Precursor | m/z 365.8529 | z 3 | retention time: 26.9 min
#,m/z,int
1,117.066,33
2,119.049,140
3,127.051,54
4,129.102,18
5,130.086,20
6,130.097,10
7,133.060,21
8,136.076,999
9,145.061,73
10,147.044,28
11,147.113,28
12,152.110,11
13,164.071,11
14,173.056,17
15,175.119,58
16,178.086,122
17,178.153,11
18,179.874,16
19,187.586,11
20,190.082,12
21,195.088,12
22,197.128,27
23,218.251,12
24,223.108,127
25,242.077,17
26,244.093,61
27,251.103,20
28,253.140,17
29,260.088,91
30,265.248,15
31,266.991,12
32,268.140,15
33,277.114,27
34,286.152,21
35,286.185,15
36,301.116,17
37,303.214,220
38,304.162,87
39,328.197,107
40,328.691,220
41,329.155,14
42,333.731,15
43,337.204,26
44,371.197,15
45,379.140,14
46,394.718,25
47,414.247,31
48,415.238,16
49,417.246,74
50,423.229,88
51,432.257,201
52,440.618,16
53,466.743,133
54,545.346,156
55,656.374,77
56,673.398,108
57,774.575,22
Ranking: {"YSGDQLERK": "almost certain, 99%"}
Modifications: none
Explained intensity: 78%
Protein: Apoptosis facilitator Bcl-2-like protein 14 (BCL2L14, Q9BZR8)
Residues whose order the peaks leave open: none
Fragment matches: 136.076 Y immonium, 328.691 y5-NH3++, 303.214 y2, 432.257 y3, 545.346 y4, 466.743 y8++, 223.108 a2, 673.398 y5, 328.197 y5-H2O++, 260.088 int SGD, 423.229 y7++, 656.374 y5-NH3, 145.061 int SG, 244.093 int DQ, 127.051 int SG-H2O, 117.066 int SG-CO, 414.247 y3-H2O, 147.113 y1, 337.204 y5++, 394.718 y6++, 286.152 int ER, 251.103 b2, 130.086 y1-NH3, 129.102 y1-H2O, 242.077 int SGD-H2O, 173.056 int GD, 301.116 int GDQ, 286.185 y2-NH3, 268.140 int ER-H2O, 152.110 y2++

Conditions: Sample species: Homo sapiens. Digestion: trypsin. MS2 fragmentation method: HCD.